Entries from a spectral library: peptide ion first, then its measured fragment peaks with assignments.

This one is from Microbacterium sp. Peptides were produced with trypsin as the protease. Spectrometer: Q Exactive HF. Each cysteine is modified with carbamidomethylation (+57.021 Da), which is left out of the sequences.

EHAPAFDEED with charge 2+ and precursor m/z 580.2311
<pre>
[84.045, 306] E-H2O immonium
[88.040, 55] D immonium
[96.420, 51]
[102.055, 835] a1
[110.072, 64] H immonium
[120.081, 263] F immonium
[134.045, 533] y1
[213.419, 92]
[227.066, 70]
[241.081, 176] internal EE-H2O
[245.077, 1000] y2-H2O
[249.098, 75] b2-H2O
[259.090, 62] internal EE
[263.104, 74] internal FD
[267.108, 291] b2
[316.163, 57] internal PAF
[320.135, 99] b3-H2O
[338.144, 466] b3
[356.108, 75]
[431.191, 187] internal PAFD
[488.225, 57] b5-H2O
[506.234, 84] b5
[560.231, 77] internal PAFDE
[653.304, 204] b6
[768.324, 225] b7
[897.373, 266] b8
</pre>
Assignment confidence: very strong